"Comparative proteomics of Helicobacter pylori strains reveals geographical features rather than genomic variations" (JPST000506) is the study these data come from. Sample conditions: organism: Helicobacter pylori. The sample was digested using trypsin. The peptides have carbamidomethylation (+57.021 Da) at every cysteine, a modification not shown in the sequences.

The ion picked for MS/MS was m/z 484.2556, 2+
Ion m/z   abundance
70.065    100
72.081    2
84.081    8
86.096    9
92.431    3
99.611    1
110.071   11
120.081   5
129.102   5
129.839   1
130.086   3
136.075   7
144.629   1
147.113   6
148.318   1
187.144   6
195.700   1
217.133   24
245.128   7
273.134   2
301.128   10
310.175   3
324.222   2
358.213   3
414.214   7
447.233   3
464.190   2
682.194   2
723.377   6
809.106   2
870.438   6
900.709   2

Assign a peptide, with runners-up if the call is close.
PFLYHYK (prob. 99%)

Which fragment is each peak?
70.065 (imm(P)), 217.133 (a2), 110.071 (imm(H)), 301.128 (int(YH)), 86.096 (imm(L/I)), 84.081 (imm(K-NH3)), 136.075 (imm(Y)), 245.128 (b2), 414.214 (int(LYH)), 723.377 (y5), 870.438 (y6), 147.113 (y1), 120.081 (imm(F)), 129.102 (y1-H2O), 447.233 (y3), 310.175 (y2), 130.086 (y1-NH3), 358.213 (b3), 464.190 (int(YHY)), 273.134 (int(YH-CO))

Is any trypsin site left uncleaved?
Count: 0.